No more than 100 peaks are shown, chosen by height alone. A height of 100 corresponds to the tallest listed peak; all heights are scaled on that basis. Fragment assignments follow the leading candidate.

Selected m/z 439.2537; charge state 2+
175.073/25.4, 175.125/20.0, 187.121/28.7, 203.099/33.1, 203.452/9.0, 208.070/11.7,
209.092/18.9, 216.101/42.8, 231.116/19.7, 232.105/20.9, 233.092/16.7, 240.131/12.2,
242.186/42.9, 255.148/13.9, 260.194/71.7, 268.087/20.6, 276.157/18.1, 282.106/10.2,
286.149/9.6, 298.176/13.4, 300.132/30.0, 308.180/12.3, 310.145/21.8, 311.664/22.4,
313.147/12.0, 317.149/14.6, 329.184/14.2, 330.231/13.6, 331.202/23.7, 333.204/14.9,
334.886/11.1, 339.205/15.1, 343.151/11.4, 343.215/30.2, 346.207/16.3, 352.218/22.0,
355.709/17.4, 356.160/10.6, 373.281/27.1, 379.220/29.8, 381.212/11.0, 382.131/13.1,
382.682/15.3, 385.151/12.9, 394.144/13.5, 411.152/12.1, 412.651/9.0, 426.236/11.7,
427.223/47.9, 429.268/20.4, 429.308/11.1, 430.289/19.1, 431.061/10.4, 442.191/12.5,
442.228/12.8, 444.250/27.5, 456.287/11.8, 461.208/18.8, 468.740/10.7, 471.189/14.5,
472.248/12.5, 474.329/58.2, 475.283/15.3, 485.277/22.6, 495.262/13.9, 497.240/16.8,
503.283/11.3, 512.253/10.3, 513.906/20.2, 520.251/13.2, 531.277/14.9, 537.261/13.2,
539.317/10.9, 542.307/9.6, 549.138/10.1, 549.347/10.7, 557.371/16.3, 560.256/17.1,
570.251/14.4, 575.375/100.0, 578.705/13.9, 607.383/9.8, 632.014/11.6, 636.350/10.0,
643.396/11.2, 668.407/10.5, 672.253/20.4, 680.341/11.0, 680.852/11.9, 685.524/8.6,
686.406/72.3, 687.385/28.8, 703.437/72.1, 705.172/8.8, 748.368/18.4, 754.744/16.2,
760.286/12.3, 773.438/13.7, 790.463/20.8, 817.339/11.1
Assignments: 260.19: y2+ +LK | 373.28: y3+ +L | 474.33: y4+ +T | 575.38: y5+ +T | 703.44: y6+ +Q | 352.22: y6++ | 790.46: y7+ +S | 175.07: b2+ +SS | 242.19: y2-H2O+ | 557.37: y5-H2O+ | 686.41: y6-NH3+ | 343.22: y6-H2O++ | 773.44: y7-NH3+ | 429.27: int TTLL
Call: SSQTTLLK
ID confidence: confident
PTMs: none
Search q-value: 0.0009
Source protein: Receptor expression-enhancing protein 6 (Reep6, Q5XI60)

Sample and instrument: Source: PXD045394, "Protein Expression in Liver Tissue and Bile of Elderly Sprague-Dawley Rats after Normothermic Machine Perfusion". The sample originates from Rattus norvegicus. Sample details: strain: Sprague-Dawley; material: liver tissue. The protease here was trypsin. Instrument of acquisition: impact II.